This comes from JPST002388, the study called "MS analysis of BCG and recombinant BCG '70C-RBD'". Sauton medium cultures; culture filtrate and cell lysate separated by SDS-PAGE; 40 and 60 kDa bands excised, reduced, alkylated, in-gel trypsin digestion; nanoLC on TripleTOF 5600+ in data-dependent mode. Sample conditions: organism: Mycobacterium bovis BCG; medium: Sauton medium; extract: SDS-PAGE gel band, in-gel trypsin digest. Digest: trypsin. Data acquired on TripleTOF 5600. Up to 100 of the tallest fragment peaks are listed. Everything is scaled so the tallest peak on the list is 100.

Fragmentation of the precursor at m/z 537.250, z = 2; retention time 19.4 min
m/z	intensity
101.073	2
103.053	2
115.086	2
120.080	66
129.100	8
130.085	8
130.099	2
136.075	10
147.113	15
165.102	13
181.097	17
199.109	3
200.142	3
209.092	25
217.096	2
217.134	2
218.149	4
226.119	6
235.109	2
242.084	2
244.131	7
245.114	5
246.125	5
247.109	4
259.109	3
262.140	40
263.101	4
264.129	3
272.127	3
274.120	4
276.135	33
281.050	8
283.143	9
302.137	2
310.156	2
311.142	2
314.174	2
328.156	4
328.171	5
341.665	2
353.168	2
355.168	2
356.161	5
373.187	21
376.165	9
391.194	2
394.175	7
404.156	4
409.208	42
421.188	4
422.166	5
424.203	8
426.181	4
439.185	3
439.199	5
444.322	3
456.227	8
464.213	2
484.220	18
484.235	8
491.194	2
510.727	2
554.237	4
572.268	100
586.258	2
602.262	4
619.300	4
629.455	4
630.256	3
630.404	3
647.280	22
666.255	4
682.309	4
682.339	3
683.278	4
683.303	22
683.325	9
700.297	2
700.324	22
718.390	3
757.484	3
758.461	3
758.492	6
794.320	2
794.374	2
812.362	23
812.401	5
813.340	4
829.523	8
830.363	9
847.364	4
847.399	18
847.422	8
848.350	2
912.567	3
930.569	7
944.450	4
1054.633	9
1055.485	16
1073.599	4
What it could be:
1. EPFQYFDK (0.99)
PTMs: none; Matched intensity: 64%; Backbone bonds with an ion: 7 of 7; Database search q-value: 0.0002; Neutral mass: 1072.485 Da
Labelled peaks: 120.080 -> immonium F | 129.100 -> y1-H2O | 130.085 -> y1-NH3 | 136.075 -> immonium Y | 147.113 -> y1 | 199.109 -> a2 | 209.092 -> b2-H2O | 235.109 -> internal FD-CO | 244.131 -> y2-H2O | 245.114 -> y2-NH3 | 262.140 -> y2 | 263.101 -> internal FD | 276.135 -> internal FQ | 283.143 -> internal YF-CO | 311.142 -> internal YF | 341.665 -> y5-H2O++ | 356.161 -> b3-H2O | 373.187 -> internal PFQ | 391.194 -> y3-H2O | 409.208 -> y3 | 424.203 -> y6++ | 439.199 -> internal FQY | 464.213 -> y7-NH3++ | 484.220 -> b4-H2O | 572.268 -> y4 | 647.280 -> b5-H2O | 683.303 -> y5-NH3 | 700.324 -> y5 | 812.362 -> b6 | 847.399 -> y6 | 944.450 -> y7